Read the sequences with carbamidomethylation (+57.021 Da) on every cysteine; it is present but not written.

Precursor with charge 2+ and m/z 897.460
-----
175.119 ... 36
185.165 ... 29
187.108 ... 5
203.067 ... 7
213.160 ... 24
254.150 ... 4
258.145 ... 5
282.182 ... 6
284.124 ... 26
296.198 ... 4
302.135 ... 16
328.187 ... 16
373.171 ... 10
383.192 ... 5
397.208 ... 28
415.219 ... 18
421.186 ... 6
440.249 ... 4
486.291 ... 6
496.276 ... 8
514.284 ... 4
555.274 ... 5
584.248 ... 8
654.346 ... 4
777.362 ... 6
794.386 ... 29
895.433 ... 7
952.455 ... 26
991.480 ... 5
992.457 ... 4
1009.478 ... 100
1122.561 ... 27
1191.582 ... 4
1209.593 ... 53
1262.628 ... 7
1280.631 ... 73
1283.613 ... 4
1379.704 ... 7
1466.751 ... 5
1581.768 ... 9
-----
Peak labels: {"175.119": "y1", "185.165": "a2", "187.108": "int SV", "203.067": "int DS", "213.160": "b2", "258.145": "int SVA", "284.124": "int VDS-H2O", "302.135": "int VDS", "328.187": "b3", "373.171": "int DSVA", "397.208": "b4-H2O", "415.219": "b4", "421.186": "y3", "486.291": "a5", "496.276": "b5-H2O", "514.284": "b5", "584.248": "y4", "654.346": "b7-H2O", "777.362": "y6-NH3", "794.386": "y6", "895.433": "y7", "952.455": "y8", "992.457": "y9-NH3", "1009.478": "y9", "1122.561": "y10", "1191.582": "y11-H2O", "1209.593": "y11", "1262.628": "y12-H2O", "1280.631": "y12", "1379.704": "y13", "1581.768": "y15"}
Peptide matches: {"LVDSVASLGGTPLYMDR": "very high"}
Chemical formula: C78H128N20O26S; Share of listed intensity explained: 94%; Protein match: Alanine--glyoxylate aminotransferase (AGXT, P21549); Species: Homo sapiens; Observed mass: 1792.905 Da; Order taken from the database: L1-V2, P12-L13, M15-D16

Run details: The sample was taken from Homo sapiens. Sample details: material: liver tissue; method: LC-MS/MS, Q Exactive HF. The fragments were produced by HCD.